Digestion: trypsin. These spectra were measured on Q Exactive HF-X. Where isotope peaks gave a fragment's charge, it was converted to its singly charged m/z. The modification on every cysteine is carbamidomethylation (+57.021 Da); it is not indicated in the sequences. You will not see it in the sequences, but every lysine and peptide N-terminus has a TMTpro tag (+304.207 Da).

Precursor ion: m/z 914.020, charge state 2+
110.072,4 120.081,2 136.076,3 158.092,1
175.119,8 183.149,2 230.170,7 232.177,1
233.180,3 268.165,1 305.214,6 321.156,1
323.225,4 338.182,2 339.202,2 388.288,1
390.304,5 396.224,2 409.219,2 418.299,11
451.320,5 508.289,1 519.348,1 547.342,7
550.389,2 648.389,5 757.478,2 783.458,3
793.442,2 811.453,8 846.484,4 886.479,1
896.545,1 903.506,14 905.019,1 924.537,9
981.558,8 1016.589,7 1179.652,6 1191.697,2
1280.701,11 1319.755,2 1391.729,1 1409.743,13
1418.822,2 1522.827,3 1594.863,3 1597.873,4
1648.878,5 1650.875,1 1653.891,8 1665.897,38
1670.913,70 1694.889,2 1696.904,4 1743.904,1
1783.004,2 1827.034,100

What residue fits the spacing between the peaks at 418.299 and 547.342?
They sit 129.043 apart, and that matches glutamate (E) (residue mass 129.043).

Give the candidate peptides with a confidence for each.
LETYLGPLQVAYR - 99%

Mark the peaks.
ion	m/z
imm. Y	136.076
y1-NH3+	158.092
y1+	175.119
int LGP	268.165
cleaved tag	305.214
y2-NH3+	321.156
y2+	338.182
int PLQ	339.202
a1+	390.304
int GPLQ	396.224
y3+	409.219
b1+	418.299
y4+	508.289
a2+	519.348
b2+	547.342
b3+	648.389
a4+	783.458
b4-H2O+	793.442
b4+	811.453
y7+	846.484
y8-NH3+	886.479
a5+	896.545
y8+	903.506
precursor-H2O++	905.019
b5+	924.537
b6+	981.558
y9+	1016.589
y10+	1179.652
b8+	1191.697
y11+	1280.701
b9+	1319.755
y12-H2O+	1391.729
y12+	1409.743
b10+	1418.822
precursor+	1827.034